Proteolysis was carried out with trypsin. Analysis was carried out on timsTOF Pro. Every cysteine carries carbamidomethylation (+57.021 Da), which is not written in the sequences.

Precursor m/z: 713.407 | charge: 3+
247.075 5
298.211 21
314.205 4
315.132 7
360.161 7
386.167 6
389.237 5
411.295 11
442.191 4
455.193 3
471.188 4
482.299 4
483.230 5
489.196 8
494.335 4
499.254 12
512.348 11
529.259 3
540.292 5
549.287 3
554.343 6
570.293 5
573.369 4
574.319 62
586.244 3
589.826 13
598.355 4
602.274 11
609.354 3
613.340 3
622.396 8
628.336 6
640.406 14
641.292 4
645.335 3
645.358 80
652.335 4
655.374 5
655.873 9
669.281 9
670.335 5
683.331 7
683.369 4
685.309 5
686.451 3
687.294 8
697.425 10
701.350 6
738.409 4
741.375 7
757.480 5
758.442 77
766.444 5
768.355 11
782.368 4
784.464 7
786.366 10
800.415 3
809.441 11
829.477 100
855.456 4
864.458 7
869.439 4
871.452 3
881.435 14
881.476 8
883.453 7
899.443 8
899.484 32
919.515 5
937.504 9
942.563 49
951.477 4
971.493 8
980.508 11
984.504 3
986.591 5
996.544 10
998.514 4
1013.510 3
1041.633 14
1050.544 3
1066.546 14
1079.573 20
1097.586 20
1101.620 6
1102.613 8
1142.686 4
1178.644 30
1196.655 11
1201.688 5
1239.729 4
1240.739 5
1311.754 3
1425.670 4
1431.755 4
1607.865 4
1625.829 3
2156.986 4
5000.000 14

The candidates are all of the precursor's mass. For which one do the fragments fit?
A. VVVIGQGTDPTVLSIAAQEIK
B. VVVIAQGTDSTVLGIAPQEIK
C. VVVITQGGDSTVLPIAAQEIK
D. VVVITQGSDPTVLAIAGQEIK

D; VVVITQGSDPTVLAIAGQEIK.

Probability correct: 99%
Assignments:
| m/z | ion |
|---|---|
| 829.477 | y8+ |
| 645.358 | y6+ |
| 758.442 | y7+ |
| 574.319 | y5+ |
| 942.563 | y9+ |
| 899.484 | b9+ |
| 1178.644 | b12-H2O+ |
| 298.211 | b3+ |
| 1079.573 | b11-H2O+ |
| 1097.586 | b11+ |
| 640.406 | b6+ |
| 1041.633 | y10+ |
| 1196.655 | b12+ |
| 512.348 | b5+ |
| 411.295 | b4+ |
| 697.425 | b7+ |
| 996.544 | b10+ |
| 622.396 | b6-H2O+ |
| 881.476 | b9-H2O+ |
| 784.464 | b8+ |
| 315.132 | internal GQE |
| 864.458 | y17++ |
| 628.336 | y6-NH3+ |
| 386.167 | internal AGQE |
| 389.237 | y3+ |
| 766.444 | b8-H2O+ |
| 1240.739 | y12+ 13C |
| 494.335 | b5-H2O+ |
| 855.456 | y17-H2O++ |
| 1239.729 | y12+ |
| 482.299 | internal PTVLA |
| 314.205 | internal VIT |
| 1142.686 | y11+ |